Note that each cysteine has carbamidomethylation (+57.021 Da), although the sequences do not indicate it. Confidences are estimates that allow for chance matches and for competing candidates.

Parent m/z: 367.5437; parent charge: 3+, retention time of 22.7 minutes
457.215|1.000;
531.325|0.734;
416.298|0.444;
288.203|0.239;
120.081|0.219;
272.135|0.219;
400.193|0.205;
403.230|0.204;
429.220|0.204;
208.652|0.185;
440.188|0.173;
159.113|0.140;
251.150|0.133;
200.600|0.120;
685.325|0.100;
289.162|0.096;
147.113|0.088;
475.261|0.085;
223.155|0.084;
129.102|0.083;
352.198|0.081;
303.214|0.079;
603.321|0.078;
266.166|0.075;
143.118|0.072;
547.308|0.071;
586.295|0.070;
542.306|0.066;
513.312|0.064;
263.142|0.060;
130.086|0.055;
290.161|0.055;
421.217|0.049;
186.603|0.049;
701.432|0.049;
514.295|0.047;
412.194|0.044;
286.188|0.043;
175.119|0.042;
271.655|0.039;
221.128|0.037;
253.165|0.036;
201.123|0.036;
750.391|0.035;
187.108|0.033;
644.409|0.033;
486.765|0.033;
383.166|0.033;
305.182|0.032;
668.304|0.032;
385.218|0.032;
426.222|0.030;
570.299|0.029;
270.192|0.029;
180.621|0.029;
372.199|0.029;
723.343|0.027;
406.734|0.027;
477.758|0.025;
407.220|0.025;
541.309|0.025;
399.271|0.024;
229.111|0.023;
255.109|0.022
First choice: RDQGIDIRK
P(correct): 99%
Modified residues: none; Elemental formula: C45H81N17O15; Matched intensity: 66%; Bond coverage: 7 of 8; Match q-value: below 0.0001; Source protein: Heat shock 70 kDa protein cognate 5 (LOC113505692, A0A7E5WTY1); Location: 299-307; Species: Trichoplusia ni; Measured neutral mass: 1099.609 Da
Peak identities: 129.102 [y1-H2O] | 130.086 [y1-NH3] | 147.113 [y1] | 200.600 [b3^2] | 208.652 [y3^2] | 229.111 [b4^2] | 255.109 [b2-NH3] | 266.166 [y4^2] | 270.192 [internal-IR] | 272.135 [b2] | 286.188 [y2-NH3] | 303.214 [y2] | 372.199 [a3] | 383.166 [b3-NH3] | 385.218 [internal-DIR] | 399.271 [y3-NH3] | 400.193 [b3] | 406.734 [y7-NH3^2] | 416.298 [y3] | 429.220 [a4] | 440.188 [b4-NH3] | 457.215 [b4] | 477.758 [b8^2] | 513.312 [y4-H2O] | 514.295 [y4-NH3] | 531.325 [y4] | 542.306 [a5] | 570.299 [b5] | 644.409 [y5] | 668.304 [b6-NH3] | 685.325 [b6] | 701.432 [y6]

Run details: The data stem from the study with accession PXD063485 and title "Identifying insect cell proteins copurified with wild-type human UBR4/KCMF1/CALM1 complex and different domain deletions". Species: Trichoplusia ni. Sample conditions: strain: High Five cells; material: purified recombinant human UBR4/KCMF1/CALM1 complex with copurified insect proteins; extract: HisTrap affinity and size-exclusion purification. Protease for the digest: trypsin. Run on Orbitrap Exploris 480, fragmented with HCD.